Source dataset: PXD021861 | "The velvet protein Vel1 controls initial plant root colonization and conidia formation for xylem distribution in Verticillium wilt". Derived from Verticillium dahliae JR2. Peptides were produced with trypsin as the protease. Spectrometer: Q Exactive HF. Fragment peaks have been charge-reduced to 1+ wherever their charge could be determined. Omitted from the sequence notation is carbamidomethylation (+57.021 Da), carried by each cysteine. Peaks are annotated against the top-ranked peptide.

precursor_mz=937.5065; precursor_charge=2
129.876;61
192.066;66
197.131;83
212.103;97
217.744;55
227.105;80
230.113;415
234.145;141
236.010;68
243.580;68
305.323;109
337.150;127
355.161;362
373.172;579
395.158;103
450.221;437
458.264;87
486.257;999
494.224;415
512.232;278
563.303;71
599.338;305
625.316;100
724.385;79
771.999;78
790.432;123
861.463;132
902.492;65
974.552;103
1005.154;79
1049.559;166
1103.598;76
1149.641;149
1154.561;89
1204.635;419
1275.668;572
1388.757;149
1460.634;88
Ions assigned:
mz,ion
234.145,y2
450.221,y4
563.303,y5
790.432,y7
861.463,y8
974.552,y9
1103.598,y10
1204.635,y11
1275.668,y12
1388.757,y13
373.172,b3
486.257,b4
599.338,b5
227.105,b2-H2O
355.161,b3-H2O
458.264,a4
212.103,internal TQ-H2O
230.113,internal TQ
Proposed peptides: {"[Acetyl]-TTQLLATELANLISESK": "confident, 99%"}
PTMs: acetylation on the N-terminus | Monoisotopic mass: 1873.0044 Da | Precursor error: -3.2 ppm | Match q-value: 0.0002 | Observed mass: 1872.998 Da | Order not fixed by the main ion series: T1-Q3, N11-L12, S14-E15, S16-K17